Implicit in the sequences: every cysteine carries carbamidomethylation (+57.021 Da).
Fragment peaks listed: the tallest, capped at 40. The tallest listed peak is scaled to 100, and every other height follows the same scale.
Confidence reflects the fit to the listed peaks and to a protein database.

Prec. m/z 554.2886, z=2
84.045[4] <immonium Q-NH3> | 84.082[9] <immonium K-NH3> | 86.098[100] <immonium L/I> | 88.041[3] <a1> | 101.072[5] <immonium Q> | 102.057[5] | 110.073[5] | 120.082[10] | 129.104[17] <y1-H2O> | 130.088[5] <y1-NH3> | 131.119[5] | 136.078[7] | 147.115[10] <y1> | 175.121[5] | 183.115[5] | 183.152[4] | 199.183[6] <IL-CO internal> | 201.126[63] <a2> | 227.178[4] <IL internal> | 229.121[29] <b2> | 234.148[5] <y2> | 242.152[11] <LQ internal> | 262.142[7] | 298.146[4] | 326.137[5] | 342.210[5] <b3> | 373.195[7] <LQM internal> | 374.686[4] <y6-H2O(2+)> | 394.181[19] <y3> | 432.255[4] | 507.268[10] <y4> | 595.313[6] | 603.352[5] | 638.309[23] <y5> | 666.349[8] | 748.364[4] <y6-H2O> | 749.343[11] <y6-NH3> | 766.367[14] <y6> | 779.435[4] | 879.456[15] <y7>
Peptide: DILQMICSK (confident)
Modified residues: only the fixed ones
Calculated mass: 1106.5464 Da
Precursor mass error: +14.7 ppm
Matched intensity: 81%
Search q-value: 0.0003
Protein: Proliferation marker protein Ki-67 (MKI67, P46013)
Position in protein: 637-645
Observed mass: 1106.563 Da
Termini: one end was not made by the enzyme

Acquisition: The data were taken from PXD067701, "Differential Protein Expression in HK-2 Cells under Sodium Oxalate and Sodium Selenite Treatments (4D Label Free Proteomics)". Sample organism: Homo sapiens. Conditions of this sample: strain: HK-2; material: cells; treatment: sodium oxalate. Proteolytic enzyme: trypsin. Instrument used: Q Exactive. Fragmentation used: HCD.